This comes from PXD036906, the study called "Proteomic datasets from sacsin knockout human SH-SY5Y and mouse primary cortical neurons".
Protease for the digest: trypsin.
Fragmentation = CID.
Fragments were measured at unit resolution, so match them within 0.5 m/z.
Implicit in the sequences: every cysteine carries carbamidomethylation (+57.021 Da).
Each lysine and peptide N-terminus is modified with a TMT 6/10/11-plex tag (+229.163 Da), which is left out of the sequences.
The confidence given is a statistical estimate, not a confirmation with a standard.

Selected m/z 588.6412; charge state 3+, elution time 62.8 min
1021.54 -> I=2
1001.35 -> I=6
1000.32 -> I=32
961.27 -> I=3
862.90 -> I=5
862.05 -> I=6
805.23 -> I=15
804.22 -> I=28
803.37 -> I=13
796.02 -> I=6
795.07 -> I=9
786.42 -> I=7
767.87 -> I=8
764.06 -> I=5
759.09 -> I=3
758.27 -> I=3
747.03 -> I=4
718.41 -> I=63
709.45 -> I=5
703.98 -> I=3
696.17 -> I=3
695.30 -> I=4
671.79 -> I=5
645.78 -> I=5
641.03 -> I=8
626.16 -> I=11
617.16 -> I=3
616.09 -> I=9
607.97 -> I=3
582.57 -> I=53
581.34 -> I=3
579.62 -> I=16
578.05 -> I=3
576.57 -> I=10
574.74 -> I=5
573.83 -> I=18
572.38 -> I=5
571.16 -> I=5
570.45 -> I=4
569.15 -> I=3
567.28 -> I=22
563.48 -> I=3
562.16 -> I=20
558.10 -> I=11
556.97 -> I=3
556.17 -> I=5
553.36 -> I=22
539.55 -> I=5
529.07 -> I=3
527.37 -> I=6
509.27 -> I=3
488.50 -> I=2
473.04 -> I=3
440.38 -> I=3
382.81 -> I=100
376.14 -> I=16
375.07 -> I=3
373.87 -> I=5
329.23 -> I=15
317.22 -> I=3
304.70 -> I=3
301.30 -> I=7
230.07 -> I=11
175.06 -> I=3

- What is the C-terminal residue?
  R = arginine.

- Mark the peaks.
  175.06  y1
301.30  a1
329.23  b1
382.81  y6^2+
440.38  y7^2+
509.27  b3-H2O
527.37  b3
582.57  p-H2O^3+
718.41  y12^2+
786.42  b5

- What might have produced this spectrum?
  1) VPTVCVDMSTNRR 99%